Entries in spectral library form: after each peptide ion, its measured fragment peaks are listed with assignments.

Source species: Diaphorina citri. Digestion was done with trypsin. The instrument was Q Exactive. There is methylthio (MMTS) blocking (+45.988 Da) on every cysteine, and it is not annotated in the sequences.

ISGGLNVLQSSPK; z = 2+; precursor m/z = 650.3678
101.072	11	imm(Q)
102.055	7	?
104.053	19	?
110.071	54	?
115.087	7	?
120.081	22	?
129.102	66	y1-H2O
130.086	9	y1-NH3
132.075	8	?
136.075	41	?
138.694	8	?
143.118	14	?
147.113	24	y1
148.754	7	?
149.075	8	?
157.098	16	?
158.092	12	?
173.128	56	a2
175.119	29	?
183.113	12	b2-H2O
184.317	8	?
199.181	12	?
201.123	40	b2
202.082	22	SGG internal
214.119	15	NV internal
226.155	18	y2-H2O
228.135	17	LN internal
240.135	20	b3-H2O
244.165	55	y2
245.076	11	?
260.106	12	?
272.170	8	?
283.143	11	?
285.154	14	GLN internal
287.170	31	a4
297.157	13	b4-H2O
315.165	52	b4
331.197	25	y3
396.221	8	?
400.257	18	a5
412.182	15	?
418.228	33	y4
424.218	9	?
428.250	16	b5
511.249	12	?
528.276	20	y5-H2O
546.290	26	y5
572.807	19	?
611.322	18	?
624.332	11	b7-NH3
641.364	13	b7
659.374	100	y6
758.445	40	y7
774.385	34	?
780.395	10	?
872.485	66	y8
873.469	50	?
985.572	12	y9
1042.584	15	y10
1043.580	29	?
1099.613	39	y11
1186.647	48	y12
Confidence in the match: confident